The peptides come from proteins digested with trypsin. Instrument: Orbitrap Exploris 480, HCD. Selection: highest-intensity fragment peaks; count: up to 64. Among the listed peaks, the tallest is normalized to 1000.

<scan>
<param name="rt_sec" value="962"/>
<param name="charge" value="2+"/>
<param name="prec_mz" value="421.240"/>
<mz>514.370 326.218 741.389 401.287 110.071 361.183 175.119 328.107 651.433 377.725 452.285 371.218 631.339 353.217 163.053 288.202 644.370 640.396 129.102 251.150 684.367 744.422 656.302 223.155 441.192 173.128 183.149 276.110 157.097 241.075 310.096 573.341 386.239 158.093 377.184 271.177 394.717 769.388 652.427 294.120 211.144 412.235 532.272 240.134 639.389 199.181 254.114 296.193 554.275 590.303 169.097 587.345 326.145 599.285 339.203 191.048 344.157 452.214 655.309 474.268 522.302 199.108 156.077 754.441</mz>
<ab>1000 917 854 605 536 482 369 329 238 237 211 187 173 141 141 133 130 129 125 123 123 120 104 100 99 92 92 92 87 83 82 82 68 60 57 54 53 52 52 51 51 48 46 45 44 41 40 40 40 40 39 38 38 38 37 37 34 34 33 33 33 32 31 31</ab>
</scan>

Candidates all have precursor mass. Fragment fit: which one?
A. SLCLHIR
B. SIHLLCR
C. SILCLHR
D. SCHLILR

Option D. Matching the b and y ions to the spectrum gives 5 for A, 3 for B, 3 for C and 12 for D.

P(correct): 99%
Annotation: immonium H = 110.071 | y1-NH3 = 158.093 | a2 = 163.053 | y1 = 175.119 | b2 = 191.048 | internal HL-CO = 223.155 | internal CH = 241.075 | internal HL = 251.150 | y2-NH3 = 271.177 | y2 = 288.202 | b3-H2O = 310.096 | y5++ = 326.218 | b3 = 328.107 | y6++ = 377.725 | y3 = 401.287 | precursor-H2O++ = 412.235 | b4 = 441.192 | y4 = 514.370 | b5 = 554.275 | y5 = 651.433 | y6 = 754.441